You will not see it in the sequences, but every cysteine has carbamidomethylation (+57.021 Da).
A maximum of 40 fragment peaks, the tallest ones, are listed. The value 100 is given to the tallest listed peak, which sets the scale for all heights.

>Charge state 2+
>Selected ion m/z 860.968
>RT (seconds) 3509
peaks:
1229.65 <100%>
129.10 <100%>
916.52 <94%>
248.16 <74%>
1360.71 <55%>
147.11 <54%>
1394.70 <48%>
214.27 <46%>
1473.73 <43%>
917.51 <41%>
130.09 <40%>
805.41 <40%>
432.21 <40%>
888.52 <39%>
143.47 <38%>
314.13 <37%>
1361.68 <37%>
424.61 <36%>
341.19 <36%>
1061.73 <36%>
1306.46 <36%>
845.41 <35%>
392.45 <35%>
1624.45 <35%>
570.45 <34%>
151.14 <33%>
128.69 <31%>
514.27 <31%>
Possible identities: {"SRPVYISLPTDMITK": 0.90}
Calculated monoisotopic mass: 1719.9229 Da
Explained intensity: 48%
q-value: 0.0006
Source protein: Pyruvate decarboxylase (ASPBRDRAFT_116396, A0A1L9UWP5)
Species: Aspergillus brasiliensis
Observed mass: 1719.921 Da
Order taken from the database: S1-P3, V4-L8, P9-D11
Ions assigned:
y1	147.11
y2	248.16
y7	805.41
b3	341.19
b8	916.52
b11	1229.65
b12	1360.71
y1-H2O	129.10
y1-NH3	130.09
internal PTD	314.13

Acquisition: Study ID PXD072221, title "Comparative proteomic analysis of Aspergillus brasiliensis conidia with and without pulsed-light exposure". Biological source: Aspergillus brasiliensis CBS 101740. Recorded for this sample: strain: CBS 101740; material: conidia; treatment: untreated control; dose: 0 J/cm2. The digestion used trypsin. The peptides were measured on Q Exactive HF.